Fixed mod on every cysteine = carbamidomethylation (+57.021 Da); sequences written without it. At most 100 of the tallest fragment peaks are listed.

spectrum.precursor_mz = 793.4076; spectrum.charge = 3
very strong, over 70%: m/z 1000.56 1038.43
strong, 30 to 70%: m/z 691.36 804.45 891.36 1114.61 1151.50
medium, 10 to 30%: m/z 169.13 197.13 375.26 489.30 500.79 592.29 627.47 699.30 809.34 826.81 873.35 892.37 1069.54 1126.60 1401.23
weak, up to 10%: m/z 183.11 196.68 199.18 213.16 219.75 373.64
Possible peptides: {"M[Oxidation]NHYETVFILNPVLSETQVK": "90%"}
Modifications: oxidation on M1; Elemental formula: C107H168N26O33S; Calculated mass: 2377.1988 Da; Matched intensity: 68%; Observed mass: 2377.201 Da; Residues the ladder does not order: M1-V7, P12-V13, S15-K20
Peak annotations: y6 at 691.36; y7 at 804.45; y9 at 1000.56; y9^2+ at 500.79; y10 at 1114.61; b7 at 891.36; b8 at 1038.43; b9 at 1151.50; b7-H2O at 873.35; internal PV-CO at 169.13; internal PV at 197.13; internal VL at 213.16

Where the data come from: Seawater sequentially filtered (10, 3, 0.2 µm); 0.2 µm filter proteins extracted, TCA precipitated, SDS-PAGE separated into 20 gel slices, in-gel trypsin digestion; label-free LC-MS/MS on Q Exactive. Experimental condition: organism: bacterioplankton community (unclassified bacteria); material: seawater, 0.2-3 µm filter fraction (free-living bacteria); setting: coastal North Sea, 1 m depth, spring phytoplankton bloom; time: sampling day 7; time of day: 9 pm (late); fraction: gel slice 19. Proteolysis was carried out with trypsin. These are HCD spectra acquired on Q Exactive.